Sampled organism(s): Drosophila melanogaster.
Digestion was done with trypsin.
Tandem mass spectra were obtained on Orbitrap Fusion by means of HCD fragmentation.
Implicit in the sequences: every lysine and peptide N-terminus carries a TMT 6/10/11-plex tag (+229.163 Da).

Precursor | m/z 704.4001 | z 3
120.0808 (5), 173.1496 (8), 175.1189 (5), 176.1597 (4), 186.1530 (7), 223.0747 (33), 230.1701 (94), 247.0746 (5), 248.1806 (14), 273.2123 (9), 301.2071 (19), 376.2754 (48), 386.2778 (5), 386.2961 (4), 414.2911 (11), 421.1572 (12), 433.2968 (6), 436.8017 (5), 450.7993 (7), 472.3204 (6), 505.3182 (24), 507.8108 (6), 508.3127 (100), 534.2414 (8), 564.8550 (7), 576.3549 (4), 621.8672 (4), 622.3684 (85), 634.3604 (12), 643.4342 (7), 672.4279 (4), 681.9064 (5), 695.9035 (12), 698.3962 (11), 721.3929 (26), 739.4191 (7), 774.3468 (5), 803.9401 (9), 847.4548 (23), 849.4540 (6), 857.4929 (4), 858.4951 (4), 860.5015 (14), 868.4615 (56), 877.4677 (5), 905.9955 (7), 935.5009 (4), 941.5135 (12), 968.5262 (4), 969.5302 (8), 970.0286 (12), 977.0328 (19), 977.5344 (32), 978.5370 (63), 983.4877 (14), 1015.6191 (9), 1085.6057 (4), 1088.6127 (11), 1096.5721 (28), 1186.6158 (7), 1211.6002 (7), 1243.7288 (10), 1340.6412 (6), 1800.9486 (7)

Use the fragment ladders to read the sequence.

The precursor ion (m/z 704.4001, charge 3+) has a neutral mass of 2110.178 Da.

y ladder (C-terminus first), start = water + proton (19.018):
y1 376.2754: +357.2576 = K(+229.16)
y2 505.3182: +129.0428 = E
y3 634.3604: +129.0422 = E
y4 721.3929: +87.0325 = S
y5 868.4615: +147.0686 = F
y6 983.4877: +115.0262 = D
y7 1096.5721: +113.0844 = L/I
y8 1211.6002: +115.0281 = D
y9 1340.6412: +129.0410 = E
Interval from the last y ion to the full peptide (MH+): 770.54 = a stretch of undetermined residues

b ladder, read from the N-terminal end, beginning with a proton (1.007):
b1 301.2071: +300.1998 = A with the terminal +229.16
b2 414.2911: +113.0840 = L/I
b? 1015.6191: +601.3280 = a stretch of undetermined residues
b? 1243.7288: +228.1097 = maybe D + L/I, or E + V, or M + P; order not shown

Joining the ladders at b 414.2911 and y 1340.6412: 357.26 = K(+229.16)

Sequence matched: AIKEDLDFSEEK (theoretical mass 2110.177 Da). The mass differences alone cannot distinguish L from I.

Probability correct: 99%
Labelled peaks:
mz,ion
120.0808,F immonium
230.1701,whole tag
273.2123,a1
301.2071,b1
376.2754,y1
386.2778,b3²⁺
386.2961,a2
414.2911,b2
450.7993,b4²⁺
505.3182,y2
508.3127,b5²⁺
564.8550,b6²⁺
622.3684,b7²⁺
634.3604,y3
695.9035,b8²⁺
698.3962,prec-H2O³⁺
721.3929,y4
739.4191,b9²⁺
803.9401,b10²⁺
849.4540,y10²⁺
868.4615,y5
905.9955,y11²⁺
983.4877,y6
1015.6191,b5
1096.5721,y7
1211.6002,y8
1243.7288,b7
1340.6412,y9